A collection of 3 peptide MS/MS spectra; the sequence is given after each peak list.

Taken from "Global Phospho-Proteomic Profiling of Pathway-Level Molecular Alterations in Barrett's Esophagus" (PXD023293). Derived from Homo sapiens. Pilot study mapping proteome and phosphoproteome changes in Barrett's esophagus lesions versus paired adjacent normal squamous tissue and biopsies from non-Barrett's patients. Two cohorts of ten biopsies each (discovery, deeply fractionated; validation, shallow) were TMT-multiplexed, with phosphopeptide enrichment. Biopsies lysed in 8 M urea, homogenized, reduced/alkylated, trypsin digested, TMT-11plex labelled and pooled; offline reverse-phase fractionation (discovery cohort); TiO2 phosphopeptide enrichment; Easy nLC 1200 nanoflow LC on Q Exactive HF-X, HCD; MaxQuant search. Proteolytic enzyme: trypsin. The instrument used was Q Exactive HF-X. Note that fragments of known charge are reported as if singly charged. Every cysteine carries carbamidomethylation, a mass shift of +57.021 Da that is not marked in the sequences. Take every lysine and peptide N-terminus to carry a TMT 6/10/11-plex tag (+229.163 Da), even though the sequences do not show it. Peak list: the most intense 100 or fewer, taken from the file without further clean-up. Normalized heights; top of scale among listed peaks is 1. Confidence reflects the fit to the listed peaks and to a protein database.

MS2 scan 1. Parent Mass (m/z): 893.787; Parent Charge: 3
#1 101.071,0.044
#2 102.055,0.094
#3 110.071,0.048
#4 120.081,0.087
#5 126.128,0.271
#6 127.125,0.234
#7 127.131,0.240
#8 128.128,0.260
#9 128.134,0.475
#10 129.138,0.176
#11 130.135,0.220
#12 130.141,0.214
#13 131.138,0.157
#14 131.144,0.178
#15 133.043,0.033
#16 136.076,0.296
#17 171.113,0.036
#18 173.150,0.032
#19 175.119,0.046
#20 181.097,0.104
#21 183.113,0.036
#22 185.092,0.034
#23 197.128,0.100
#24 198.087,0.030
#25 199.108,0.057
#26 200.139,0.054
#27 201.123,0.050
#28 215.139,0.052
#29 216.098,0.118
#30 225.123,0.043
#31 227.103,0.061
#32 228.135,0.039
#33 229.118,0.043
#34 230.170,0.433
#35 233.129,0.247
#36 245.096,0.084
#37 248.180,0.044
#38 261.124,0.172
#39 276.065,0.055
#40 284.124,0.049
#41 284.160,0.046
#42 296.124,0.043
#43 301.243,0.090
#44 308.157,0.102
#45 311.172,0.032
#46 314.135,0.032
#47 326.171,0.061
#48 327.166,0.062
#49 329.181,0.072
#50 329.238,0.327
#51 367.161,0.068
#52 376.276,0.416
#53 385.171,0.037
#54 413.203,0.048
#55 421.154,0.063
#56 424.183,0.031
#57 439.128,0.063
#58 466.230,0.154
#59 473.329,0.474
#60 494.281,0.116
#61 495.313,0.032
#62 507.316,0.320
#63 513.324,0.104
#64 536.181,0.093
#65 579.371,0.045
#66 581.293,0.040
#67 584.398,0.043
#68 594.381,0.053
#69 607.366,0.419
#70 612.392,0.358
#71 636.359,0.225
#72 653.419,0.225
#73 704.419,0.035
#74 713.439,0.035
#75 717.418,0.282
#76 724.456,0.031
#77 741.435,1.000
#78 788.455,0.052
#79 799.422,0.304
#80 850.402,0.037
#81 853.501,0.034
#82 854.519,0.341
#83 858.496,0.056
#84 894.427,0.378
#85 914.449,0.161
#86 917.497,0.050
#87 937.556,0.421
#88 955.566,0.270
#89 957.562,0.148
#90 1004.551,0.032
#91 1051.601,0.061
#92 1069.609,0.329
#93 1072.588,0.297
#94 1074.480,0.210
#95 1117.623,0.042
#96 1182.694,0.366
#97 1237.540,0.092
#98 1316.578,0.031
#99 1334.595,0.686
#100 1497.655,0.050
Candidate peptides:
1. VPSVELTNLYPYCDYEMK [high]
Modified residues: only the fixed ones
Chemical formula: C116[13C]8H189N23[15N]2O36S2
Share of listed intensity explained: 73%
Bond coverage: 16 of 17
Protein's organism: Homo sapiens
Measured neutral mass: 2678.339 Da
Fragment annotation:
741.435 b5
1334.595 y8
128.134 tag reporter
230.170 cleaved tag
937.556 b7-H2O
376.276 y1
1182.694 b9
612.392 b4
854.519 b6
1069.609 b8
329.238 b1
507.316 y2
799.422 y4
136.076 imm. Y
126.128 tag reporter
955.566 b7
128.128 tag reporter
233.129 int(YP-CO)
127.131 tag reporter
127.125 tag reporter
636.359 y3
130.135 tag reporter
130.141 tag reporter
1074.480 y6
131.144 tag reporter
129.138 tag reporter
261.124 int(YP)
914.449 y5
131.138 tag reporter
216.098 int(TN)
513.324 b3
197.128 int(LT-H2O)
102.055 imm. E
536.181 int(PYCD)
1237.540 y7
301.243 a1
329.181 int(LTN)
439.128 int(YCD)
421.154 int(PYC)
1051.601 b8-H2O
276.065 int(CD)
200.139 int(NL-CO)
594.381 b4-H2O
215.139 int(LT)
201.123 int(VE-CO)
1497.655 y9
413.203 int(PSVE)
284.160 int(PSV)
229.118 int(VE)
584.398 a4
228.135 int(NL)
713.439 a5
185.092 int(PS)
133.043 imm. C(cam)
311.172 int(LTN-H2O)
495.313 b3-H2O
424.183 int(YPY)
1316.578 y8-H2O
198.087 int(TN-H2O)

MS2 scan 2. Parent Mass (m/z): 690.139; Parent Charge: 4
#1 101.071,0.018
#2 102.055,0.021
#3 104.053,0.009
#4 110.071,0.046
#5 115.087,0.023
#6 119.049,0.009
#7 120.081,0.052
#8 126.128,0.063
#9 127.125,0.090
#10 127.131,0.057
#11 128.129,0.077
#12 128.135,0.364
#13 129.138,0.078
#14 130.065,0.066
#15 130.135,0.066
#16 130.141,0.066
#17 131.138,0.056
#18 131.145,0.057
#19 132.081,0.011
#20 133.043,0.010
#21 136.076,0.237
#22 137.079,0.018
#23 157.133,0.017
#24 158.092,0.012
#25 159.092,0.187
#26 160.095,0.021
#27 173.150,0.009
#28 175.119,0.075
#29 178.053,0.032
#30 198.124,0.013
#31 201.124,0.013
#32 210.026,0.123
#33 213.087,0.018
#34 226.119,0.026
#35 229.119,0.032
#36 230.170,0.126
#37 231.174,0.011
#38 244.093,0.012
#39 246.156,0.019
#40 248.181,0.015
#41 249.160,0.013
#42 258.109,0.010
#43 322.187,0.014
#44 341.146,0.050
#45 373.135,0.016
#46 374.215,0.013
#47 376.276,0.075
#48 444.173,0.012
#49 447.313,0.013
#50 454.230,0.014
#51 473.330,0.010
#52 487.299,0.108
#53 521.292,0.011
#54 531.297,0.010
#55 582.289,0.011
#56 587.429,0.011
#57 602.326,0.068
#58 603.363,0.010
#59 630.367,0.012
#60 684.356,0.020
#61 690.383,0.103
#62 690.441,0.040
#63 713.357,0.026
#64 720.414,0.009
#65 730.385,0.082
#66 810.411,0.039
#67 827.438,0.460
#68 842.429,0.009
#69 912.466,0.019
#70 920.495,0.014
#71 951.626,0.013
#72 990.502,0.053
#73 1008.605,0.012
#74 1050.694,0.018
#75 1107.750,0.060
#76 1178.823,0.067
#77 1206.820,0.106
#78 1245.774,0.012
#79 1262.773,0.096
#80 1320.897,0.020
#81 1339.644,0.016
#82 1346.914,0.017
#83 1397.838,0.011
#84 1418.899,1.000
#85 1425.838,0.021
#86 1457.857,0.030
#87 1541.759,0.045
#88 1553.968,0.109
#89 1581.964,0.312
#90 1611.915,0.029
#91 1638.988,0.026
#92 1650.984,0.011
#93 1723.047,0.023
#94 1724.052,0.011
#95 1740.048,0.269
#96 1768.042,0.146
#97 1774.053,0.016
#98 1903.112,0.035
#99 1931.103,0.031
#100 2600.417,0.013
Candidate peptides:
1. KYKVPDYWYPQDLQAR [high]
Modified residues: only the fixed ones
Chemical formula: C122[13C]12H200N27[15N]3O32
Share of listed intensity explained: 79%
Bond coverage: 13 of 15
Protein's organism: Homo sapiens
Measured neutral mass: 2756.527 Da
Fragment annotation:
1418.899 b6
827.438 y7
128.135 tag reporter
1581.964 b7
1740.048 a8
136.076 imm. Y
159.092 imm. W
1768.042 b8
230.170 cleaved tag
1553.968 a7
487.299 y4
1206.820 b4
127.125 tag reporter
730.385 y6
129.138 tag reporter
128.129 tag reporter
175.119 y1
602.326 y5
1178.823 a4
130.135 tag reporter
130.141 tag reporter
126.128 tag reporter
1107.750 b3
131.145 tag reporter
127.131 tag reporter
131.138 tag reporter
990.502 y8
341.146 int(PQD)
810.411 y7-NH3
1903.112 a9
229.119 int(DL)
1931.103 b9
226.119 int(PQ)
713.357 y6-NH3
160.095 imm. W 13C
246.156 y2
213.087 int(PD)
101.071 imm. Q
137.079 imm. Y 13C
1339.644 y10
454.230 int(PQDL)
374.215 y3
198.124 int(PQ-CO)
201.124 int(DL-CO)
158.092 y1-NH3
244.093 int(QD)
587.429 b1
582.289 int(PQDLQ)
231.174 cleaved tag 13C

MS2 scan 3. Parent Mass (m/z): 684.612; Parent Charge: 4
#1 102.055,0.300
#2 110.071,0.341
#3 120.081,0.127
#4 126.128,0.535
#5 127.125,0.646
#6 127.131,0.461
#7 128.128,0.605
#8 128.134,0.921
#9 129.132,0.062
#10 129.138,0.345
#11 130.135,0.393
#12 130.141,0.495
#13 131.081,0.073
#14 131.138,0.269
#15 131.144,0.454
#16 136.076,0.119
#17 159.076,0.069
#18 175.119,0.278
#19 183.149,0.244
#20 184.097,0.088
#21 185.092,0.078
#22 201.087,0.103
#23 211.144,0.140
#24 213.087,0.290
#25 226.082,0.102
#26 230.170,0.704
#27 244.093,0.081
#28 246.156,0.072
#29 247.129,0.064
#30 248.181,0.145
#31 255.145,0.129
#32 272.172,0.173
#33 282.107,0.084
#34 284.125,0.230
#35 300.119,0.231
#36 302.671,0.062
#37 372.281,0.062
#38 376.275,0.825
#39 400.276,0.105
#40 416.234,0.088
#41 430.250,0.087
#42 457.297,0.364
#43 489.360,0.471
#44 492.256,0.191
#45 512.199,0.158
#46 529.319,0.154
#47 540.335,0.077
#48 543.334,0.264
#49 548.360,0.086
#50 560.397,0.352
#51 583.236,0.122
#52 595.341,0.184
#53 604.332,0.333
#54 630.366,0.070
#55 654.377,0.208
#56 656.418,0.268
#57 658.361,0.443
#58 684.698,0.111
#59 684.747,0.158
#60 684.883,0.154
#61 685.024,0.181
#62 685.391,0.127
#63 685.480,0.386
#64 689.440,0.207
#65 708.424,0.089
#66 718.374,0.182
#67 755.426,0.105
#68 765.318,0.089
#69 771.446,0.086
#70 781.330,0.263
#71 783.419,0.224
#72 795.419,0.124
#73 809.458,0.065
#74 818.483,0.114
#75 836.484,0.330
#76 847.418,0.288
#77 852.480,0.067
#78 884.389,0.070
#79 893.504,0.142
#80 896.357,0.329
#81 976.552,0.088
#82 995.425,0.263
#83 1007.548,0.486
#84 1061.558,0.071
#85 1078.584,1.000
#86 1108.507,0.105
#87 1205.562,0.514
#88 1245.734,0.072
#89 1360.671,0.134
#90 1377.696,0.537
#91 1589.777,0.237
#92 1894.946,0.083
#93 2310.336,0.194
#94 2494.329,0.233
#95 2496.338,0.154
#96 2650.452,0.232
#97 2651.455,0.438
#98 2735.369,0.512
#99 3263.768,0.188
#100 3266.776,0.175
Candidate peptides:
1. VHELQGNAPSDPDAVSAEEALK [high]
Modified residues: only the fixed ones
Chemical formula: C112[13C]8H193N29[15N]2O41
Share of listed intensity explained: 53%
Bond coverage: 14 of 21
Protein's organism: Homo sapiens
Measured neutral mass: 2734.419 Da
Fragment annotation:
1078.584 b8
128.134 tag reporter
376.275 y1
230.170 cleaved tag
127.125 tag reporter
128.128 tag reporter
1377.696 b11
126.128 tag reporter
130.141 tag reporter
1007.548 b7
489.360 y2
127.131 tag reporter
131.144 tag reporter
130.135 tag reporter
560.397 y3
129.138 tag reporter
110.071 imm. H
836.484 b5
102.055 imm. E
131.138 tag reporter
1589.777 b13
300.119 int(PSD)
284.125 int(PDA)
689.440 y4
595.341 b3
512.199 int(PSDPD)
893.504 b6
1360.671 b11-NH3
583.236 int(PSDPDA)
818.483 y5
708.424 b4
976.552 y7
282.107 int(PSD-H2O)
1061.558 b8-NH3
129.132 tag reporter